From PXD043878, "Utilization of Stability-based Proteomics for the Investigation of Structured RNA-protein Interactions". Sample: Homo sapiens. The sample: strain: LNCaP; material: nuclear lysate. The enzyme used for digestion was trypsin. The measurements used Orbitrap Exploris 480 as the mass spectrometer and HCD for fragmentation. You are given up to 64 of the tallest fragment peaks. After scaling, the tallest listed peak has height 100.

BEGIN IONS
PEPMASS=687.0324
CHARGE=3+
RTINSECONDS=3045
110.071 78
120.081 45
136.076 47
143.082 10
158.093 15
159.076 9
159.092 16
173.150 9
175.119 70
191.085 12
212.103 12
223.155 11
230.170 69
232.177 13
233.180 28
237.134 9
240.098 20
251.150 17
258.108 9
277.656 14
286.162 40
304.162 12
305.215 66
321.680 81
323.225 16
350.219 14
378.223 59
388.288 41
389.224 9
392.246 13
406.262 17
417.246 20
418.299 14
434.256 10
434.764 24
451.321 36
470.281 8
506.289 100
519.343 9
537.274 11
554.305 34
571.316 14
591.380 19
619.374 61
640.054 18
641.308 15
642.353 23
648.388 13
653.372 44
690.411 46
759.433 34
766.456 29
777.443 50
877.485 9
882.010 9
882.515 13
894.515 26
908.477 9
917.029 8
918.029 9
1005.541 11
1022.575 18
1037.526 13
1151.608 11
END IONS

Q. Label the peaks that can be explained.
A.
y_1 175.119
y_2 304.162
y_3 417.246
y_4 554.305
y_4^2 277.656
y_5 653.372
y_6 766.456
y_7 894.515
y_8 1022.575
y_9 1151.608
b_1 392.246
b_2 506.289
b_3 619.374
b_4 690.411
b_5 777.443
b_6 908.477
b_7 1037.526
y_1-NH3 158.093
y_4-NH3 537.274
y_7-NH3 877.485
y_8-NH3 1005.541
b_5-H2O 759.433
a_3 591.380
internal AS 159.076
internal HL-CO 223.155
internal VH 237.134
internal EQ-H2O 240.098
internal HL 251.150
internal EQ 258.108
internal IVH 350.219
imm(H) 110.071
tag ion 305.215

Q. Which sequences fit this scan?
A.
  (+304.21)-SNLASMEQQIVHLER (99%)